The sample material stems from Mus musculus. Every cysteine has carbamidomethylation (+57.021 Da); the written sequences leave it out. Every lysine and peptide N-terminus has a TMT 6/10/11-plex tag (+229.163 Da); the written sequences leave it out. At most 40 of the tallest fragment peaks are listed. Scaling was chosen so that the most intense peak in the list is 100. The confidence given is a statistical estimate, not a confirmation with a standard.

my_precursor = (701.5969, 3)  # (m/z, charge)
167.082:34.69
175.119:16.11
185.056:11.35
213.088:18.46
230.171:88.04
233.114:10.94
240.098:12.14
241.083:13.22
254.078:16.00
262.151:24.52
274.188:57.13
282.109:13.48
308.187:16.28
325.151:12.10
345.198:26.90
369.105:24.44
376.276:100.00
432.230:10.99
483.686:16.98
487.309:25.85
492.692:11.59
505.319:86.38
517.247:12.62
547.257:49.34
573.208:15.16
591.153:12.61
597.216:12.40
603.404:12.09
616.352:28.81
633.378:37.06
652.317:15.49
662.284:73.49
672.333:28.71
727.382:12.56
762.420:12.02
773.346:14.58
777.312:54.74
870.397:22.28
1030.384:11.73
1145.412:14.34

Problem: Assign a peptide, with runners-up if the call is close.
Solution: DSDDDS[Phospho]S[Phospho]DDEQEK, 0.99

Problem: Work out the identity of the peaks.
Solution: intact tag at 230.171 | y3-H2O²⁺ at 308.187 | b1 at 345.198 | y1 at 376.276 | b2 at 432.230 | y2-H2O at 487.309 | y2 at 505.319 | b3 at 547.257 | y3-NH3 at 616.352 | y3 at 633.378 | b4 at 662.284 | y4 at 762.420 | b5 at 777.312

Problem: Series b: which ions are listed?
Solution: b1, b2, b3, b4 and b5.

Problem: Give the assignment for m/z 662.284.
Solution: The annotation at m/z 662.284 is b4, which stands for the first 4 residues (DSDD), charge 1+.